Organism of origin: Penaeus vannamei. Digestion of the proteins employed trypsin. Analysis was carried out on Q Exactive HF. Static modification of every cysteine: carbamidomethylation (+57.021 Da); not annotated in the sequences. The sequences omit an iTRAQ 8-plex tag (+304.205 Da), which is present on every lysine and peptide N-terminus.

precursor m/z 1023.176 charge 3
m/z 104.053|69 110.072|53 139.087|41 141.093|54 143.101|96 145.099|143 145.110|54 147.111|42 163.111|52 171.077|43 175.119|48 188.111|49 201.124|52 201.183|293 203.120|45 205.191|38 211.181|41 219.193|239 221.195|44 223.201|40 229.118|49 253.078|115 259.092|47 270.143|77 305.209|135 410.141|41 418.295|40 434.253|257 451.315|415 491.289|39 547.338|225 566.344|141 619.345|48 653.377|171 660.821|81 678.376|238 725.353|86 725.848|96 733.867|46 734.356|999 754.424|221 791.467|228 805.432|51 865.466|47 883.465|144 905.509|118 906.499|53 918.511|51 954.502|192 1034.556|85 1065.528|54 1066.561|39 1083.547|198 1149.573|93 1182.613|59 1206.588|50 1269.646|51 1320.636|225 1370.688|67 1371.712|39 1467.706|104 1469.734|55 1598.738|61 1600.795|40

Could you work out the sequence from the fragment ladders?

The precursor has m/z 1023.176 and charge 3+, which gives a neutral mass of 3066.506 Da.

y series from the C-terminal end, starting value H2O + H+ (19.018):
y1 451.315: +432.297 = K(+304.21)
y2 566.344: +115.029 = D
y3 653.377: +87.033 = S
y4 754.424: +101.047 = T
y5 883.465: +129.041 = E
y6 954.502: +71.037 = A
y7 1083.547: +129.045 = E
y8 1182.613: +99.066 = V
y9 1269.646: +87.033 = S
y10 1370.688: +101.042 = T
y12 1600.795: +230.107 = a gap, perhaps E + T, or M + V
Last y ion to MH+: 1466.72 = an unassigned stretch

b series, N-terminal residue first, counted from a proton (1.007):
b1 434.253: +433.246 = E with the terminal +304.21
b2 547.338: +113.085 = L/I
b3 678.376: +131.038 = M
b4 791.467: +113.091 = L/I
b5 905.509: +114.042 = N
b6 1034.556: +129.047 = E
b7 1149.573: +115.017 = D
b8 1206.588: +57.015 = G
b9 1320.636: +114.048 = N
b10 1467.706: +147.070 = F
b11 1598.738: +131.032 = M

The complement of y 1370.688 lies 99.09 from b 1598.738: V

The sequence assigned to this spectrum is EIMLNEDGNFMVTSVEAETSDK, and its computed mass is 3066.499 Da. The ladders do not distinguish L from I.

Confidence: 99%
Assignments: y1 (451.315) | y2 (566.344) | y3 (653.377) | y4 (754.424) | y5 (883.465) | y6 (954.502) | y7 (1083.547) | y8 (1182.613) | y9 (1269.646) | y10 (1370.688) | y12 (1600.795) | b1 (434.253) | b2 (547.338) | b3 (678.376) | b4 (791.467) | b5 (905.509) | b6 (1034.556) | b7 (1149.573) | b8 (1206.588) | b9 (1320.636) | b10 (1467.706) | b11 (1598.738) | y5-H2O (865.466) | y7-H2O (1065.528) | int VT (201.124) | int VE (229.118) | imm M (104.053)